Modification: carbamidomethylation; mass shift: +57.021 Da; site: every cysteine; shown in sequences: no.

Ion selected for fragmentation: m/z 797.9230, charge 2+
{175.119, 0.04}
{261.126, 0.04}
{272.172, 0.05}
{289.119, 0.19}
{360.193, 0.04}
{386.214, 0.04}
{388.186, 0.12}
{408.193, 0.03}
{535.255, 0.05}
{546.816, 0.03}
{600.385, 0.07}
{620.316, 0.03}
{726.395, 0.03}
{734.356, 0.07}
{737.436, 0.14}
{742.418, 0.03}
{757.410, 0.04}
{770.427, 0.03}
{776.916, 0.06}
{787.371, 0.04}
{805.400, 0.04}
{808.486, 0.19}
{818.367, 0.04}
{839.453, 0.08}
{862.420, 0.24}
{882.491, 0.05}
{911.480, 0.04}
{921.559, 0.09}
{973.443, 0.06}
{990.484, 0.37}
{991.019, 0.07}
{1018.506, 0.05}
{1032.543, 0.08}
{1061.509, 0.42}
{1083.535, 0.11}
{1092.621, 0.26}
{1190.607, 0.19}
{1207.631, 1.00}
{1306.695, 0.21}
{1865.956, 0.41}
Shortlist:
* (+27.99)-M(+15.99)LVDGNLAHNVLVR | 0.85
Mods: formylation on the N-terminus and oxidation on M1; Theoretical neutral mass: 1593.8297 Da; Explained intensity: 47%; Source protein: NADH dehydrogenase [ubiquinone] 1 alpha subcomplex subunit 12 (CHLRE_11g467767v5, Q6UP31); Organism: Chlamydomonas reinhardtii; Measured neutral mass: 1593.831 Da; Residues whose order the peaks leave open: M1-L2, G5-N6, N10-V13
What each peak is:
  175.119 y1 +R
  600.385 y5
  737.436 y6 +H
  808.486 y7 +A
  921.559 y8 +L
  1092.621 y10 +GN
  546.816 y10++
  1207.631 y11 +D
  289.119 b2 +(+27.99)-M(+15.99)L
  388.186 b3 +V
  787.371 b7
  1190.607 y11-NH3
  261.126 a2
  360.193 a3

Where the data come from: The sample originates from Chlamydomonas reinhardtii. Enzyme: trypsin. Instrument for these spectra: Q Exactive HF.